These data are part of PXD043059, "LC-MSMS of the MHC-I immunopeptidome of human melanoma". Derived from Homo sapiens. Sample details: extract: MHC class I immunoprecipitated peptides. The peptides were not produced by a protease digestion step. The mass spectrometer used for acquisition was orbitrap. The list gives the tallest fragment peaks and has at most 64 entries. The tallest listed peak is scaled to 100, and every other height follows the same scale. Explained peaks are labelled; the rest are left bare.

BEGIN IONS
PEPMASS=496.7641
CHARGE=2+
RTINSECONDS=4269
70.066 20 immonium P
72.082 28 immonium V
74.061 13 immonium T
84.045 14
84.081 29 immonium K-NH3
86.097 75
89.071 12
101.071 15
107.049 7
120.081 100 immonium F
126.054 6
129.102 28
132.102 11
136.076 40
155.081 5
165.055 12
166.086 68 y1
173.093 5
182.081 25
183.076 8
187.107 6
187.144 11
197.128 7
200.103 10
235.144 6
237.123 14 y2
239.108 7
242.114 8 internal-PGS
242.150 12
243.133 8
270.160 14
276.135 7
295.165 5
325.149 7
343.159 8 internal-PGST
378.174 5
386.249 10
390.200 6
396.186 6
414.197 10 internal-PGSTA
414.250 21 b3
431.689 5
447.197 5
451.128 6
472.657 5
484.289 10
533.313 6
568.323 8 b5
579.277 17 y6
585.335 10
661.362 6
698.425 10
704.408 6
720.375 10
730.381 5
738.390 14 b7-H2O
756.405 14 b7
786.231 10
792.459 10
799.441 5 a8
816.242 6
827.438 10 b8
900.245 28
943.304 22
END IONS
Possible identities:
1. KVWPGSTAF [99%]
Modifications: none
Molecular formula: C48H69N11O12
Calculated mass: 991.5127 Da
Error: +0.9 ppm
Matched intensity: 41%
Backbone bonds with an ion: 4 of 8
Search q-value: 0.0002
Species: Homo sapiens
Measured neutral mass: 991.514 Da
Order not shown by the fragments: K1-W3, P4-G5, S6-T7